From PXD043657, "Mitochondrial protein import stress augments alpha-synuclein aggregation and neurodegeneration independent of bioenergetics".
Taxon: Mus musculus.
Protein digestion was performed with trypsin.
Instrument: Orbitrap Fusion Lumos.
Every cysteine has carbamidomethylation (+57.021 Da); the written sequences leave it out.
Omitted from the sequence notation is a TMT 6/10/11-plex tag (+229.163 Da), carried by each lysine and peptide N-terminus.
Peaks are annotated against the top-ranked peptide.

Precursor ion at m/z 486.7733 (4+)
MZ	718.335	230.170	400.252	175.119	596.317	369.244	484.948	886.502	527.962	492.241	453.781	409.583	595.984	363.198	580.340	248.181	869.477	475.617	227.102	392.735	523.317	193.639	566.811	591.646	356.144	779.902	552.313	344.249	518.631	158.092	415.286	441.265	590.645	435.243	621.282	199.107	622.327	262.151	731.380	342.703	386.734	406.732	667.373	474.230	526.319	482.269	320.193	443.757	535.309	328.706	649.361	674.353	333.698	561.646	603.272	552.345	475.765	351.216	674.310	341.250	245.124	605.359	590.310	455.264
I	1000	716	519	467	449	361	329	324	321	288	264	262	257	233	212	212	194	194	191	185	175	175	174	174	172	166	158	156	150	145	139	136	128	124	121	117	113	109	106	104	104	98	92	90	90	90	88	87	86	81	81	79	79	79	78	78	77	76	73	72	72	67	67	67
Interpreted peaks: 175.119: y1 +R, 262.151: y2 +S, 363.198: y3 +T, 492.241: y4 +E, 621.282: y5 +E, 718.335: y6 +P, 566.811: y8++ +GK, 674.353: y10++ +SQ, 731.380: y12++ +GG, 779.902: y13++ +P, 193.639: b1++ +R, 342.703: b5++, 406.732: b6++ +Q, 869.477: b7 +G, 435.243: b7++, 409.583: b8+++ +K, 484.948: b10+++ +PE, 527.962: b11+++ +E, 561.646: b12+++ +T, 158.092: y1-NH3, 245.124: y2-NH3, 474.230: y4-H2O, 603.272: y5-H2O, 622.327: y9-NH3++, 523.317: b3-NH3, 580.340: b4-NH3, 667.373: b5-NH3, 333.698: b5-H2O++, 605.359: b8-NH3++, 482.269: precursor-H2O++++, 199.107: int(PE-CO), 227.102: int(PE), 356.144: int(PEE), 415.286: int(GK), 230.170: tag ion
Best match: RPGGSQGKPEETSR, probability 99%
Modified residues: only the fixed ones; Formula: C75[13C]8H140N24[15N]2O27; Calculated mass: 1943.0590 Da; Precursor error: +2.6 ppm; Intensity explained: 59%; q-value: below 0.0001; Source protein: Transmembrane protein 143 (Tmem143, Q8VD26); Residues: 376-389; Neutral mass: 1943.064 Da